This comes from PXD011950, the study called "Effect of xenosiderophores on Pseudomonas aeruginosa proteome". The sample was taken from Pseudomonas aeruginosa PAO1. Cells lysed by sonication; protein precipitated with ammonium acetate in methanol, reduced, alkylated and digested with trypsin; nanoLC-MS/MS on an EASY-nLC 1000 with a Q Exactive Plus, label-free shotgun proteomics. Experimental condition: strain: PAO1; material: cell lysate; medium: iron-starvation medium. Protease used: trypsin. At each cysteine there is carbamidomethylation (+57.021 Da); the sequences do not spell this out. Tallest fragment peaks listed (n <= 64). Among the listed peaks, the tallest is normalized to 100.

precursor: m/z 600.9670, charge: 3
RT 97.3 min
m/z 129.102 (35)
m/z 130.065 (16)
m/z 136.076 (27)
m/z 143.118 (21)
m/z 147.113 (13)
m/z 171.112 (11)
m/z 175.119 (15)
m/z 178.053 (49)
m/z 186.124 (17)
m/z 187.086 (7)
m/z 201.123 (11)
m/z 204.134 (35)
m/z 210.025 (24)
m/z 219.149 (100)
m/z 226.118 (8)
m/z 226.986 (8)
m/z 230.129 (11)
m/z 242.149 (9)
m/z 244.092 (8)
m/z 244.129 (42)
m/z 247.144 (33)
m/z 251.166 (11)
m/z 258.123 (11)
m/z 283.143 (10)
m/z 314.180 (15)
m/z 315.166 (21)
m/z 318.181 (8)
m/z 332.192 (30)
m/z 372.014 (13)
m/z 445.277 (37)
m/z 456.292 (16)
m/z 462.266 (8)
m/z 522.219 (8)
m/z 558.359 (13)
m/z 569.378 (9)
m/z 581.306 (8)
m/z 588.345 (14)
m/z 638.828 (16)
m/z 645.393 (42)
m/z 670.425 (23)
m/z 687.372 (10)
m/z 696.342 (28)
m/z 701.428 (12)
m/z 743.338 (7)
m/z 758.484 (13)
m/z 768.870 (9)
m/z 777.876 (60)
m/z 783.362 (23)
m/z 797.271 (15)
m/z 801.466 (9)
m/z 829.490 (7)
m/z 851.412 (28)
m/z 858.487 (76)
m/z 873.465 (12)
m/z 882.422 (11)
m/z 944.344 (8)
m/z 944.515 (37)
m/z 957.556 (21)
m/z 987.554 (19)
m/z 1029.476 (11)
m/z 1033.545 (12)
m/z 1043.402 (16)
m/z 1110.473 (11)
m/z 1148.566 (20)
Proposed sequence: VFYDKDCDLSIIQGK
Certainty: 99%
Monoisotopic mass: 1799.8764 Da | Share of listed intensity explained: 54% | From protein: Ketol-acid reductoisomerase (NADP(+)) (ilvC, Q9HVA2) | Residues: 3-17 | Species: Pseudomonas aeruginosa | Measured neutral mass: 1799.879 Da | Order not shown by the fragments: C7-D8
Peaks accounted for: 129.102 y1-H2O | 136.076 immonium Y | 147.113 y1 | 186.124 y2-H2O | 201.123 int. LS | 204.134 y2 | 219.149 a2 | 242.149 int. IQ | 244.129 int. DK | 247.144 b2 | 314.180 y3-H2O | 315.166 y3-NH3 | 332.192 y3 | 445.277 y4 | 522.219 int. YDKD | 558.359 y5 | 638.828 y11(2+) | 645.393 y6 | 696.342 y12(2+) | 758.484 y7 | 768.870 y13-H2O(2+) | 777.876 y13(2+) | 851.412 y14(2+) | 1033.545 y9 | 1043.402 b8 | 1148.566 y10